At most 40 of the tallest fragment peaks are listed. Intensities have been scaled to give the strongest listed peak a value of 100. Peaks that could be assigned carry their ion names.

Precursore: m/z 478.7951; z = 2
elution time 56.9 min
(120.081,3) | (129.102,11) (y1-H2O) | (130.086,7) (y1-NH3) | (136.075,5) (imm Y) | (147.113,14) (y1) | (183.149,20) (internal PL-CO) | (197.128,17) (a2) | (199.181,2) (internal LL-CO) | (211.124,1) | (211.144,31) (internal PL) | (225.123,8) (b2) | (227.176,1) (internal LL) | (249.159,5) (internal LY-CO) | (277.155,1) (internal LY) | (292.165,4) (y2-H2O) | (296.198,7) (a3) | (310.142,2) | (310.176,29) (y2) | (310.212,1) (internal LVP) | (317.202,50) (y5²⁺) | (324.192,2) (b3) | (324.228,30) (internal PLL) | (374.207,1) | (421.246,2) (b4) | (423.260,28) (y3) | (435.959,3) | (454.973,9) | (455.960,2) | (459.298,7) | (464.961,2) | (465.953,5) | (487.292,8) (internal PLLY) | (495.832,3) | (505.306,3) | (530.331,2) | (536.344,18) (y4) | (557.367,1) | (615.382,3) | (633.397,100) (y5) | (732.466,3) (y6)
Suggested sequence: (pyro)-QLVPLLYK 99%
Monoisotopic mass: 955.5743 Da; Bonds covered: 6 of 7; Organism: Homo sapiens; Observed mass: 955.576 Da; Order taken from the database: Q1-L2

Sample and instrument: The sample derives from Homo sapiens. Proteolysis was carried out with trypsin. Fragment ions were generated by HCD.